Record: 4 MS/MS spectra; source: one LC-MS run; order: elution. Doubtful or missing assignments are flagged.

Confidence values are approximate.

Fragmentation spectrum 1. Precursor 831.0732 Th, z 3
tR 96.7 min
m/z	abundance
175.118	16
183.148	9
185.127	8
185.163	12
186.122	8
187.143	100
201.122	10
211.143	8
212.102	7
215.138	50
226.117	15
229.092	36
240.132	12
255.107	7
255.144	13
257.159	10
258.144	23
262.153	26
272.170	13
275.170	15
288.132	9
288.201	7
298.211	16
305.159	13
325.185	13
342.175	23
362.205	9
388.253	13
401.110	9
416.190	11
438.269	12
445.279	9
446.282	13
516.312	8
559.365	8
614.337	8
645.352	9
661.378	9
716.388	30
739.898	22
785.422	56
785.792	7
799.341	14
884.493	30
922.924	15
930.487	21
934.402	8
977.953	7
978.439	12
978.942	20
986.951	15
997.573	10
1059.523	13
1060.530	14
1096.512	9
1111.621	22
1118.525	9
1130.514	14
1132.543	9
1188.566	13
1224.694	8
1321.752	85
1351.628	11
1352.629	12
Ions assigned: 187.143 -> a_2; 215.138 -> b_2; 716.388 -> y_6; 258.144 -> y_2-NH3; 930.487 -> y_8; 978.942 -> b_16-H2O(2+); 986.951 -> y_16(2+); 922.924 -> y_15(2+); 275.170 -> y_2; 1060.530 -> y_9 13C; 1059.523 -> y_9; 388.253 -> y_3; 1188.566 -> y_10; 1352.629 -> y_11 13C; 978.439 -> y_16-NH3(2+); 1351.628 -> y_11; 257.159 -> y_2-H2O; 645.352 -> y_5; 362.205 -> b_3; 516.312 -> y_4; 977.953 -> y_16-H2O(2+)
Candidate: TLFRQYSDKYEEVDAEQLQK via the M+1 peak (75%) / TLFRQ[+0.9840]YSDKYEEVDAEQLQK (20%)
Protein's organism: Sparus aurata

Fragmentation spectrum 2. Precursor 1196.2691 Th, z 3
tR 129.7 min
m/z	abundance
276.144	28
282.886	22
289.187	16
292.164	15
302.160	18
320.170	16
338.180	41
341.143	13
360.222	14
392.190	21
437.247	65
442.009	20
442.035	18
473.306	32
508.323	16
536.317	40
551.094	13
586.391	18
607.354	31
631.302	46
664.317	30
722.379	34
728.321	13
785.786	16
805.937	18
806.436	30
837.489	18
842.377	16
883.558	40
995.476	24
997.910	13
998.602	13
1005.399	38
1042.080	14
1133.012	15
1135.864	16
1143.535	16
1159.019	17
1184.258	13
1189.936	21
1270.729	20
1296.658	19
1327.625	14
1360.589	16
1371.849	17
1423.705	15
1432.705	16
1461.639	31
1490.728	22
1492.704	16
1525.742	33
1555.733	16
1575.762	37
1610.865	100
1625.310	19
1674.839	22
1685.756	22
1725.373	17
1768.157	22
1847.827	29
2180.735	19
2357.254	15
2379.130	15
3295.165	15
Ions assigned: none
Candidate: unidentified

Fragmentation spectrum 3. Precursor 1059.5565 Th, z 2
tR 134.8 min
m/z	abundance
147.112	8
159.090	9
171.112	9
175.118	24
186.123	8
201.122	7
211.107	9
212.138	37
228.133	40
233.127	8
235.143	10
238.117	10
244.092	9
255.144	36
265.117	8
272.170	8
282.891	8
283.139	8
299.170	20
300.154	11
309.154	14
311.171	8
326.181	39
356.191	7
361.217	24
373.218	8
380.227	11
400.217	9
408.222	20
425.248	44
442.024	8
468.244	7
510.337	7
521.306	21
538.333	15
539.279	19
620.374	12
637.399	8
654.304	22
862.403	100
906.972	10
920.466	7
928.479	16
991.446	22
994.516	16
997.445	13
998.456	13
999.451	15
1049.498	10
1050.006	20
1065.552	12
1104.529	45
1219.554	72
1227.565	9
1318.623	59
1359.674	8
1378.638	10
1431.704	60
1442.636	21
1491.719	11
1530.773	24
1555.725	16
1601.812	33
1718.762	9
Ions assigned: 862.403 -> y_8; 1219.554 -> y_11; 1431.704 -> y_13; 1318.623 -> y_12; 1104.529 -> y_10; 1601.812 -> y_15; 175.118 -> y_1; 361.217 -> y_3; 1530.773 -> y_14; 991.446 -> y_9; 235.143 -> a_2
Candidate: YVPRAVLVDLEPGTMDSVR via the M+1 peak (99%)
Molecular formula: C93H153N25O29S
Bond coverage: 10 of 18

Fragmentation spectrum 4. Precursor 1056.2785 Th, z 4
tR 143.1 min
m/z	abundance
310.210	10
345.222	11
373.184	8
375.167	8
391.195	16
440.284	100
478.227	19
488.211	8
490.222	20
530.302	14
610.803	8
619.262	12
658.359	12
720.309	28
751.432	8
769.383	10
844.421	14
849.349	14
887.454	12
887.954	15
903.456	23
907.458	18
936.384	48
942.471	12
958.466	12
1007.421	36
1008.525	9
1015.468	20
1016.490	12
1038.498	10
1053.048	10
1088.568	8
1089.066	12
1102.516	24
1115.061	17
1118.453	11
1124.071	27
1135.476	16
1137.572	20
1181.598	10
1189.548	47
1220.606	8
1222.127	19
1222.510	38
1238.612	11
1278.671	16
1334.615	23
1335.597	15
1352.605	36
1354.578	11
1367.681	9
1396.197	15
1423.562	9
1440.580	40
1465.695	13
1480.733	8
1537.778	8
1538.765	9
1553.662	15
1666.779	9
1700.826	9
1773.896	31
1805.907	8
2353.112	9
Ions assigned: 936.384 -> y_8; 1440.580 -> y_13; 1222.510 -> y_11; 1007.421 -> y_9; 720.309 -> y_6; 1124.071 -> b_21(2+); 903.456 -> b_16(2+); 490.222 -> y_4; 478.227 -> b_4; 1222.127 -> b_23(2+); 1115.061 -> b_21-H2O(2+); 1135.476 -> y_10; 391.195 -> b_3; 1278.671 -> b_24(2+); 1553.662 -> y_14; 849.349 -> y_7; 619.262 -> y_5; 1118.453 -> y_10-NH3; 310.210 -> internal PVL; 1008.525 -> b_18(2+); 1423.562 -> y_13-NH3; 1805.907 -> b_16; 373.184 -> b_3-H2O
Candidate: YNISPQ[+0.9840]PRETAHLSPIPLSGSPVLLISMSQASETENDNK (25%) / YNISPQPR[+0.9840]ETAHLSPIPLSGSPVLLISMSQASETENDNK (10%) / something unlisted (65%)

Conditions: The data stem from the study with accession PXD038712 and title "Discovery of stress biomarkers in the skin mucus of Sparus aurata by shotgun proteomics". The sample derives from Sparus aurata. Skin mucus diluted, solubilised with DTT/EDTA buffer, cleaned up with a 2D clean-up kit, SP3 preparation, trypsin/LysC digestion; nanoLC C18 (50 cm) on Q Exactive, positive DDA top-10 HCD. Sample details: material: skin mucus; treatment: hypoxia. Proteins were cut into peptides with trypsin. Spectrometer: Q Exactive.